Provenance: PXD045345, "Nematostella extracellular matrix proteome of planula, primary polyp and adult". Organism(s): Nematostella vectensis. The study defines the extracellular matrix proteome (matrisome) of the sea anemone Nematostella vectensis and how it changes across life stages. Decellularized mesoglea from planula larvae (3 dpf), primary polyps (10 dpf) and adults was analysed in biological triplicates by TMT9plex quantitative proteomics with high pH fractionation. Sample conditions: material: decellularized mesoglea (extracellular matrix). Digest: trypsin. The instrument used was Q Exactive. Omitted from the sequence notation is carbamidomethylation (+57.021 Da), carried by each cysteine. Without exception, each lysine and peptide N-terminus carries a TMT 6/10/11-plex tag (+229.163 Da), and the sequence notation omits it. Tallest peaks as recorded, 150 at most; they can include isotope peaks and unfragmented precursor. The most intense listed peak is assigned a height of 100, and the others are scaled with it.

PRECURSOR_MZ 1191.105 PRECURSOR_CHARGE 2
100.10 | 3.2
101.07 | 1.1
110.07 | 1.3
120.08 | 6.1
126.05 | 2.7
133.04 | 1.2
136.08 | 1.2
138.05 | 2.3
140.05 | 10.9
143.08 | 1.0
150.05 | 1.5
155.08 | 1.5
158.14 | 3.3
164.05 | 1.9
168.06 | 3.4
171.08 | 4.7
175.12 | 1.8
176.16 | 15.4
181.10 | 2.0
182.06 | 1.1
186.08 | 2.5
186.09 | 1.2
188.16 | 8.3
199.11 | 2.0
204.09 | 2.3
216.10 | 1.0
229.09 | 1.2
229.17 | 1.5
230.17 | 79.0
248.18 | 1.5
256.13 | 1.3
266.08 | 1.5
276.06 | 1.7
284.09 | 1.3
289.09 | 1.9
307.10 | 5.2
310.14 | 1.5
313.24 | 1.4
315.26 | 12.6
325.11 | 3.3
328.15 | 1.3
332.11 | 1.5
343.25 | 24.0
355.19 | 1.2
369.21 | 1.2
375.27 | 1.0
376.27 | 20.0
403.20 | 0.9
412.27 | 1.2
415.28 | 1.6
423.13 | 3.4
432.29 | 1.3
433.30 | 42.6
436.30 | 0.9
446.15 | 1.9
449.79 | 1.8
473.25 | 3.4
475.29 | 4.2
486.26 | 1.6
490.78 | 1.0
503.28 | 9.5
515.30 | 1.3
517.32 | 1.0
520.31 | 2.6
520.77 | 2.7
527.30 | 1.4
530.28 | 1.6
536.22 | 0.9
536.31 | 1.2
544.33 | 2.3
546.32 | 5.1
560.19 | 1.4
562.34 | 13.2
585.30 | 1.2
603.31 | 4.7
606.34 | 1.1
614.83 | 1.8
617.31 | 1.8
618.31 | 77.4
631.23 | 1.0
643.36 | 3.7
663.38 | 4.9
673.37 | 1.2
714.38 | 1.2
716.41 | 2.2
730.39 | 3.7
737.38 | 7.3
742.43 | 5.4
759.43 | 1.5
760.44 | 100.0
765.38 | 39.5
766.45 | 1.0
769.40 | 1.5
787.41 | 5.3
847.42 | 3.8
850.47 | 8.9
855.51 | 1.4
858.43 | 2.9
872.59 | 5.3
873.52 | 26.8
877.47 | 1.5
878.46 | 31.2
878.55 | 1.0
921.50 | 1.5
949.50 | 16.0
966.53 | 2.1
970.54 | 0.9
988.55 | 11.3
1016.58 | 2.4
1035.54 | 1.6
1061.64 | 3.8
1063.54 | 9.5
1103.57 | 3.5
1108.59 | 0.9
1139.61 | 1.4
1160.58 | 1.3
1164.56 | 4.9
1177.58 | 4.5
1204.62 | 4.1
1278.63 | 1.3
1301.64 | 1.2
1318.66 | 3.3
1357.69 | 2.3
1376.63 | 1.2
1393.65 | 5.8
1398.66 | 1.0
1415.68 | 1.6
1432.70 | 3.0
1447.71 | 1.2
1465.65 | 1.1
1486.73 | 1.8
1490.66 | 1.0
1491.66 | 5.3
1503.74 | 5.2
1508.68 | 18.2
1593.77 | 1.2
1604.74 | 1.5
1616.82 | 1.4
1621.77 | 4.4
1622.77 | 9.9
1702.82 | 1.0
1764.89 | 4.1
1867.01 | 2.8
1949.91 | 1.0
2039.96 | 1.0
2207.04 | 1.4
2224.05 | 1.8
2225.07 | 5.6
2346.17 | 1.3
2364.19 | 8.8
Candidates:
- LCDFIANNTDDIPTEGK (99%)
Molecular formula: C97[13C]8H167N23[15N]2O35S | Calculated monoisotopic mass: 2380.1986 Da | Share of listed intensity explained: 74% | Backbone bonds with an ion: 16 of 16 | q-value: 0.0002 | From protein: Polyadenylate-binding protein-interacting protein 1 (NEMVEDRAFT_v1g241323, A7RXB2) | Location: 166-182 | Protein's organism: Nematostella vectensis | Observed mass: 2380.195 Da
Annotated peaks: 120.08 [imm. F]; 133.04 [imm. C(cam)]; 181.10 [internal-PT-H2O]; 186.09 [internal-AN]; 199.11 [internal-PT]; 216.10 [internal-NT]; 229.09 [internal-NN]; 230.17 [cleaved tag]; 276.06 [internal-CD]; 310.14 [internal-PTE-H2O]; 315.26 [a1]; 328.15 [internal-PTE]; 332.11 [internal-TDD]; 343.25 [b1]; 376.27 [y1]; 415.28 [y2-H2O]; 423.13 [internal-CDF]; 433.30 [y2]; 446.15 [internal-NTDD]; 475.29 [a2]; 503.28 [b2]; 536.22 [internal-CDFI]; 544.33 [y3-H2O]; 562.34 [y3]; 618.31 [b3]; 663.38 [y4]; 737.38 [a4]; 742.43 [y5-H2O]; 760.44 [y5]; 765.38 [b4]; 850.47 [a5]; 855.51 [y6-H2O]; 873.52 [y6]; 878.46 [b5]; 921.50 [a6]; 949.50 [b6]; 970.54 [y7-H2O]; 988.55 [y7]; 1035.54 [a7]; 1063.54 [b7]; 1103.57 [y8]; 1177.58 [b8]; 1204.62 [y9]; 1278.63 [b9]; 1301.64 [y10-NH3]; 1318.66 [y10]; 1376.63 [b10-NH3]; 1393.65 [b10]; 1415.68 [y11-NH3]; 1432.70 [y11]; 1486.73 [y12-NH3]; 1490.66 [b11-H2O]; 1491.66 [b11-NH3]; 1503.74 [y12]; 1508.68 [b11]; 1593.77 [a12]; 1604.74 [b12-NH3]; 1616.82 [y13]; 1621.77 [b12]